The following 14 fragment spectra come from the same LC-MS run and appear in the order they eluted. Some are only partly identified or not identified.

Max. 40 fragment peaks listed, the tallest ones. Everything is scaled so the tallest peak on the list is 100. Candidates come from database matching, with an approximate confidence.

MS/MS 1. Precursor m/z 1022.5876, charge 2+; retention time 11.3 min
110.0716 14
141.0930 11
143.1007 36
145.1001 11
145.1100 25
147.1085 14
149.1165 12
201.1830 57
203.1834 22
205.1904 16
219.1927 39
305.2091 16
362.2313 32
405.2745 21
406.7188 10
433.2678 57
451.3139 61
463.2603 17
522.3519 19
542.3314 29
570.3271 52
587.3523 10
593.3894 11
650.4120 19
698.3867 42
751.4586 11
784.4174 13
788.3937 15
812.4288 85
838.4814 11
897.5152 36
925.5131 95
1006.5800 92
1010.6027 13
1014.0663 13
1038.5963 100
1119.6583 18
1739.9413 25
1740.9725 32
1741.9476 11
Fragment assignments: 110.0716 [immonium H] | 305.2091 [tag ion] | 362.2313 [b1] | 405.2745 [a2] | 433.2678 [b2] | 451.3139 [y1] | 522.3519 [y2] | 542.3314 [a3] | 570.3271 [b3] | 593.3894 [y3] | 650.4120 [y4] | 698.3867 [b4] | 751.4586 [y5] | 812.4288 [b5] | 838.4814 [y6] | 897.5152 [a6] | 925.5131 [b6] | 1006.5800 [y8] | 1010.6027 [a7] | 1014.0663 [precursor-NH3++] | 1038.5963 [b7] | 1119.6583 [y9]
Sequence: (itraq8)-GAHQNIIPASTGAAK(itraq8)
Confidence: 99%
Residues whose order the peaks leave open: P8-A9

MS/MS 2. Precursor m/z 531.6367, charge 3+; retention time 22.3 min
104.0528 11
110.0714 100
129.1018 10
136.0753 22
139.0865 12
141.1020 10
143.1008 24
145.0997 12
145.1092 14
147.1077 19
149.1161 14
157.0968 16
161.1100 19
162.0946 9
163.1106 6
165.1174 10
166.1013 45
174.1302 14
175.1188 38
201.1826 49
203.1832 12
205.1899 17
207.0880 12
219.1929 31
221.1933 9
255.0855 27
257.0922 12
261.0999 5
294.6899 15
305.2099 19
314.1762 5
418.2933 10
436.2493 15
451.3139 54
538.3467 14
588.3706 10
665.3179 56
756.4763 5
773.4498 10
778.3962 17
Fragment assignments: 104.0528 [immonium M] | 110.0714 [immonium H] | 294.6899 [y2++] | 305.2099 [tag ion] | 436.2493 [b1] | 451.3139 [y1] | 588.3706 [y2] | 665.3179 [b3] | 778.3962 [b4]
Sequence: (itraq8)-MNDILNHK(itraq8)
Confidence: 65%

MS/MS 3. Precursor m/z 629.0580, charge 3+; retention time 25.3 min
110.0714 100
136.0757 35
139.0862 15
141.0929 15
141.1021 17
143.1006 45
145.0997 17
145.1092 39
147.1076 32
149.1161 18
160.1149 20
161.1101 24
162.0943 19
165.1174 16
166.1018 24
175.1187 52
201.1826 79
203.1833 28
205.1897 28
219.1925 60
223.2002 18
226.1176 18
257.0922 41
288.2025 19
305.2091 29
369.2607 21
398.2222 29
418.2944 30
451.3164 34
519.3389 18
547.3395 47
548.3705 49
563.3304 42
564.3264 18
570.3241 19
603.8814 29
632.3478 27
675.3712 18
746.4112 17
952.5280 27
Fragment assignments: 305.2091 [tag ion] | 369.2607 [b1++] | 451.3164 [y1] | 547.3395 [b4++] | 548.3705 [y2] | 603.8814 [b5++]
Sequence: (itraq8)-K(itraq8)INELMPK(itraq8)
Confidence: 75%

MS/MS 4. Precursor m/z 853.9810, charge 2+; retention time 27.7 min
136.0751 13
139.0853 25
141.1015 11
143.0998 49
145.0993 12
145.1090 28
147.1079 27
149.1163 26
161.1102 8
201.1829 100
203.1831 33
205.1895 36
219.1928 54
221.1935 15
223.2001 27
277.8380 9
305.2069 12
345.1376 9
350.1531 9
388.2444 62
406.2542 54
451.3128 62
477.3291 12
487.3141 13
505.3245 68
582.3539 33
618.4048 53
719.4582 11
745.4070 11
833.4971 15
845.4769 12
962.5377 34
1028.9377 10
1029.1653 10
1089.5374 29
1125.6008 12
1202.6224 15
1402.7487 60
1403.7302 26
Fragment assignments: 136.0751 [immonium Y] | 345.1376 [internal-TNE] | 406.2542 [b1] | 451.3128 [y1] | 477.3291 [a2] | 487.3141 [b2-H2O] | 505.3245 [b2] | 582.3539 [y2] | 618.4048 [b3] | 719.4582 [b4] | 745.4070 [y3] | 833.4971 [b5] | 845.4769 [precursor-NH3++] | 962.5377 [b6] | 1089.5374 [y6] | 1125.6008 [b7] | 1202.6224 [y7]
Sequence: (itraq8)-TVITNEYMK(itraq8)
Confidence: 98%
Residues whose order the peaks leave open: none

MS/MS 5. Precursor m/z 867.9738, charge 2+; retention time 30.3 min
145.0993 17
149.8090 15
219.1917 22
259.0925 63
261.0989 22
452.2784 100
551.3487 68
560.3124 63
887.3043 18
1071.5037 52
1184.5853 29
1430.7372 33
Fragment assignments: 452.2784 [b1] | 551.3487 [b2] | 560.3124 [y6] | 1071.5037 [y12] | 1184.5853 [y13]
Sequence: (itraq8)-FVIGGPQGDAGVTGR
Confidence: 90%
Residues whose order the peaks leave open: G4-D9, A10-R15

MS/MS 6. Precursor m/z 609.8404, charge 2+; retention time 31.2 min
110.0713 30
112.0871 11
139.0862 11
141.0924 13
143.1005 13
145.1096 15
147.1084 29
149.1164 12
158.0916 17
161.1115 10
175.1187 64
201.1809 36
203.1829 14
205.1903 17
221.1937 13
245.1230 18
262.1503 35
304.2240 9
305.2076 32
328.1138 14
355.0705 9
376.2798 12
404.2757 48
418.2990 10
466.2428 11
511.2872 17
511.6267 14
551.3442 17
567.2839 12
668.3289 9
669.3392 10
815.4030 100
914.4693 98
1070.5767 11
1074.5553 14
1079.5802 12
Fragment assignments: 112.0871 [immonium R-NH3] | 158.0916 [y1-NH3] | 175.1187 [y1] | 245.1230 [y2-NH3] | 262.1503 [y2] | 376.2798 [a1] | 404.2757 [b1] | 466.2428 [y4] | 551.3442 [b2] | 567.2839 [y5] | 668.3289 [y6] | 815.4030 [y7]
Sequence: (itraq8)-VFTTGFSR
Confidence: 90%
Residues whose order the peaks leave open: G5-F6

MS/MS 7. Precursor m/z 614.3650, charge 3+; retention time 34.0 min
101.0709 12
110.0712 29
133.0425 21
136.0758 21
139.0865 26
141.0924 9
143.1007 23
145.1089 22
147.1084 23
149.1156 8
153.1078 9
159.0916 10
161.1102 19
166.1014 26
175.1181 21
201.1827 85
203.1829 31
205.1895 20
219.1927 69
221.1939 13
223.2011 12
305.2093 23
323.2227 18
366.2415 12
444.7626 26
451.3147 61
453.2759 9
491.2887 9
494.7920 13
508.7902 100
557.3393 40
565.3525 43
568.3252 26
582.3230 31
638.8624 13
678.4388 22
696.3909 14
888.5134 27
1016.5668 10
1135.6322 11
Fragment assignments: 101.0709 [immonium Q] | 305.2093 [tag ion] | 444.7626 [b5++] | 451.3147 [y1] | 508.7902 [b6++] | 565.3525 [y2] | 582.3230 [b7++] | 638.8624 [b8++] | 678.4388 [y3] | 888.5134 [b5] | 1016.5668 [b6]
Sequence: (itraq8)-RQGLEQFINK(itraq8)
Confidence: 80%

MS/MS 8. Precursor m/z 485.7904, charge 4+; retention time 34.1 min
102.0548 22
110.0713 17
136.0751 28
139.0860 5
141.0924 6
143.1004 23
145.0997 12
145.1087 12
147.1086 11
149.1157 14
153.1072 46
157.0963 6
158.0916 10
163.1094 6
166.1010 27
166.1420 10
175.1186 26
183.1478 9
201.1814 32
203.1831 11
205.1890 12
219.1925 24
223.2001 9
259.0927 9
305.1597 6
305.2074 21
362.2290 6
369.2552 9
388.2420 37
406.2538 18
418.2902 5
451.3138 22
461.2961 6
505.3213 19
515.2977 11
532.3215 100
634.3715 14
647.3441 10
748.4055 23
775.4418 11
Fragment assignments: 102.0548 [immonium E] | 158.0916 [y1-NH3] | 175.1186 [y1] | 305.1597 [y2-NH3] | 305.2074 [tag ion] | 406.2538 [b1] | 505.3213 [b2] | 515.2977 [y4-NH3] | 532.3215 [y4] | 634.3715 [b3] | 647.3441 [y5] | 748.4055 [b4]
Sequence: (itraq8)-TVENIK(itraq8)DPLFR
Confidence: 98%
Residues whose order the peaks leave open: I5-K6, P8-F10

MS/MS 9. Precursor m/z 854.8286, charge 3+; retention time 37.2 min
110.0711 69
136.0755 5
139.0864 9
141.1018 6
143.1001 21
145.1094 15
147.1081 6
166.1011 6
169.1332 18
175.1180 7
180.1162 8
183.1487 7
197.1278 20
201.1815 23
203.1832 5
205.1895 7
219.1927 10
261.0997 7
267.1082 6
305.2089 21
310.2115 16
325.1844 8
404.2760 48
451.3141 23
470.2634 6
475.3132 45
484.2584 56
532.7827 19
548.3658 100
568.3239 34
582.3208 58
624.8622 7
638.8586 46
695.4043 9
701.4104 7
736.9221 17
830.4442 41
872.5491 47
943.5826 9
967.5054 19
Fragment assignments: 110.0711 [immonium H] | 169.1332 [internal-PV-CO] | 197.1278 [internal-PV] | 267.1082 [internal-EH] | 305.2089 [tag ion] | 310.2115 [internal-PVL] | 325.1844 [internal-PLN] | 404.2760 [b1] | 451.3141 [y1] | 475.3132 [b2] | 484.2584 [b6++] | 532.7827 [b7++] | 548.3658 [y2] | 582.3208 [b8++] | 638.8586 [b9++] | 695.4043 [b10++] | 701.4104 [b4] | 736.9221 [b11-H2O++] | 830.4442 [b5] | 872.5491 [y5] | 943.5826 [y6] | 967.5054 [b6]
Sequence: (itraq8)-VAPEEHPVLLTEAPLNPK(itraq8)
Confidence: 99%
Residues whose order the peaks leave open: P3-E4, T11-E12, P14-N16

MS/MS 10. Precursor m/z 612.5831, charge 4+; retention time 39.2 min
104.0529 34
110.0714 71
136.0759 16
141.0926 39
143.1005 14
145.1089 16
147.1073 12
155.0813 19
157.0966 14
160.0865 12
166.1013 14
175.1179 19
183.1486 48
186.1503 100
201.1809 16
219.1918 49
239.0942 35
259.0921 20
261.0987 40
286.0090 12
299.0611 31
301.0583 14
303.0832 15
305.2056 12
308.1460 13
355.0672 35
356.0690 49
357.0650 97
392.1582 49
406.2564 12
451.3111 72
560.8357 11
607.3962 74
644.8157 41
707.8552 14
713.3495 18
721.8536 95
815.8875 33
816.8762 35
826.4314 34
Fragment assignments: 104.0529 [immonium M] | 110.0714 [immonium H] | 406.2564 [b1] | 451.3111 [y1] | 607.3962 [y3] | 644.8157 [b10++] | 713.3495 [b3] | 721.8536 [b12++] | 815.8875 [b14++] | 826.4314 [b4]
Sequence: (itraq8)-TFC(cam)IPHGGGGPGMGPIGVK(itraq8)
Confidence: 90%
Residues whose order the peaks leave open: F2-C3, P5-G10, P11-G12, M13-G14, P15-I16, G17-V18

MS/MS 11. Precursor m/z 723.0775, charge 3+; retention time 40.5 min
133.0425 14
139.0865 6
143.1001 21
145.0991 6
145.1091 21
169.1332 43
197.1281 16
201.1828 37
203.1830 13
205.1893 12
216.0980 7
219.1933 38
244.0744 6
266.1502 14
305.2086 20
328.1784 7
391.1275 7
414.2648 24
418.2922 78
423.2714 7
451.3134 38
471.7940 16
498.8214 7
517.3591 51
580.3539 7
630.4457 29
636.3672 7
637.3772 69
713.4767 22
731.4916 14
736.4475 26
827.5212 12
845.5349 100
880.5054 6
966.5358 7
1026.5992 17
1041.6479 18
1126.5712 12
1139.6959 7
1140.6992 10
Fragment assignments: 133.0425 [immonium C(cam)] | 169.1332 [internal-PV-CO] | 197.1281 [internal-PV] | 216.0980 [internal-TN] | 305.2086 [tag ion] | 391.1275 [internal-C(cam)TE] | 418.2922 [b1] | 451.3134 [y1] | 517.3591 [b2] | 580.3539 [y2] | 630.4457 [b3] | 637.3772 [y3] | 713.4767 [b4-H2O] | 731.4916 [b4] | 736.4475 [y4] | 827.5212 [b5-H2O] | 845.5349 [b5] | 966.5358 [y6] | 1041.6479 [b7] | 1126.5712 [y7]
Sequence: (itraq8)-IVLTNPVC(cam)TEVGEK(itraq8)
Confidence: 99%
Residues whose order the peaks leave open: P6-V7, T9-E10

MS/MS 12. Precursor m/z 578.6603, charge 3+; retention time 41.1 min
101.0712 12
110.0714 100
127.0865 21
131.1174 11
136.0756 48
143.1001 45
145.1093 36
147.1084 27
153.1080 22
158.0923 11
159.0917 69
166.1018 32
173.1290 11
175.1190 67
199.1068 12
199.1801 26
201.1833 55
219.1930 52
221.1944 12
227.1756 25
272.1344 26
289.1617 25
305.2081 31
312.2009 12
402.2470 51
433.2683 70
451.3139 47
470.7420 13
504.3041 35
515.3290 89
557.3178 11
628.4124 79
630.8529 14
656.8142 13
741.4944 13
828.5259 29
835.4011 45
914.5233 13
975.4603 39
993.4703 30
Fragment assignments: 101.0712 [immonium Q] | 158.0923 [y1-NH3] | 175.1190 [y1] | 272.1344 [y2-NH3] | 289.1617 [y2] | 305.2081 [tag ion] | 433.2683 [b1] | 504.3041 [b2] | 828.5259 [y7] | 835.4011 [b5]
Sequence: (itraq8)-QATDDATLLIVNR
Confidence: 85%
Residues whose order the peaks leave open: T3-D5, T7-V11

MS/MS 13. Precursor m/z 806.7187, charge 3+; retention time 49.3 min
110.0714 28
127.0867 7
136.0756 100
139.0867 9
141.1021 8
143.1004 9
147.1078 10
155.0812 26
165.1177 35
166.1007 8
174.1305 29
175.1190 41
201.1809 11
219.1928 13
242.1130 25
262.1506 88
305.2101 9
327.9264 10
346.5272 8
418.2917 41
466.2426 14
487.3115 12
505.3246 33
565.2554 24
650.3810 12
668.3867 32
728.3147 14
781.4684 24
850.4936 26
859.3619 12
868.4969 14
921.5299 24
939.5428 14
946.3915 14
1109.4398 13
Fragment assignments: 127.0867 [internal-PG-CO] | 136.0756 [immonium Y] | 155.0812 [internal-PG] | 175.1190 [y1] | 242.1130 [internal-PGS] | 262.1506 [y2] | 305.2101 [tag ion] | 418.2917 [b1] | 487.3115 [b2-H2O] | 505.3246 [b2] | 565.2554 [y5] | 650.3810 [b3-H2O] | 668.3867 [b3] | 728.3147 [y6] | 781.4684 [b4] | 850.4936 [b5-H2O] | 859.3619 [y7] | 868.4969 [b5] | 921.5299 [b6-H2O] | 939.5428 [b6] | 946.3915 [y8] | 1109.4398 [y9]
Sequence: (itraq8)-LSYLSAPGSEYSMYSTDSR
Confidence: 99%
Residues whose order the peaks leave open: P7-E10, S15-D17

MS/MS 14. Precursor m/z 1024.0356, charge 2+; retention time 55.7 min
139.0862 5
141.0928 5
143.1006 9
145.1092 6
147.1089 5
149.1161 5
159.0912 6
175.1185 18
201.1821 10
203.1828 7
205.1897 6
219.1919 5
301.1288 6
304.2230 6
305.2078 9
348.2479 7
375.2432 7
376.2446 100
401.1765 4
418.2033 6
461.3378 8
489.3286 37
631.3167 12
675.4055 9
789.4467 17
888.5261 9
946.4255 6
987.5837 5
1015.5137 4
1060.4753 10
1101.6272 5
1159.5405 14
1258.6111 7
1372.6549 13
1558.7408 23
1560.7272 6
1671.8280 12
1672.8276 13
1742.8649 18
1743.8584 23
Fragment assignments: 159.0912 [immonium W] | 175.1185 [y1] | 301.1288 [internal-WN] | 348.2479 [a1] | 376.2446 [b1] | 401.1765 [y3-NH3] | 418.2033 [y3] | 461.3378 [a2] | 489.3286 [b2] | 631.3167 [y5] | 675.4055 [b3] | 789.4467 [b4] | 888.5261 [b5] | 946.4255 [y7] | 987.5837 [b6] | 1015.5137 [precursor-NH3++] | 1060.4753 [y8] | 1101.6272 [b7] | 1159.5405 [y9] | 1258.6111 [y10] | 1372.6549 [y11] | 1558.7408 [y12] | 1671.8280 [y13] | 1672.8276 [y13 iso1]
Sequence: (itraq8)-AIWNVVNWENVNER
Confidence: 99%
Residues whose order the peaks leave open: W8-E9, N10-V11, N12-E13

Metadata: Enzymatic digestion was performed using trypsin. Run on Q Exactive.